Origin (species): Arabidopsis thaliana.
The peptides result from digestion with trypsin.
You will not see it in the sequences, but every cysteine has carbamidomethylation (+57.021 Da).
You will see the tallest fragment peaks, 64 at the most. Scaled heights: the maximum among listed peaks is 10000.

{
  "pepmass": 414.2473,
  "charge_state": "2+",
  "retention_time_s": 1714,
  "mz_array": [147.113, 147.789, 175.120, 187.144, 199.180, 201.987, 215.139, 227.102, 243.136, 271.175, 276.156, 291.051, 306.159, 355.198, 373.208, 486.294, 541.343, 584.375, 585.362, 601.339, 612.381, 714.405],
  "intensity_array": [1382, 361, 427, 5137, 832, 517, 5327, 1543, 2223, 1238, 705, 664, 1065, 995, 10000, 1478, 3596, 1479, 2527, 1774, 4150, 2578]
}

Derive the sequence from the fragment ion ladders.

Precursor neutral mass is 826.480 Da (m/z 414.2473, charge state 2+).

y series, C-terminal residue first, counted from water plus a proton (19.018):
y1 147.113: +128.095 = K
y2 276.156: +129.043 = E
y3 373.208: +97.052 = P
y4 486.294: +113.086 = L/I
y5 585.362: +99.068 = V
y6 714.405: +129.043 = E
MH+ minus the last y ion: 113.08 = L/I

The matched peptide is LEVLPEK, calculated mass 826.480 Da. The steps do not tell L from I, so the letters chosen there are not shown by the ladders.

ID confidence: 0.99
Explained peaks:
y3	373.208
a2	215.139
y6	714.405
y5	585.362
b2	243.136
int(PE)	227.102
y4	486.294
y1	147.113
y3-H2O	355.198
y2	276.156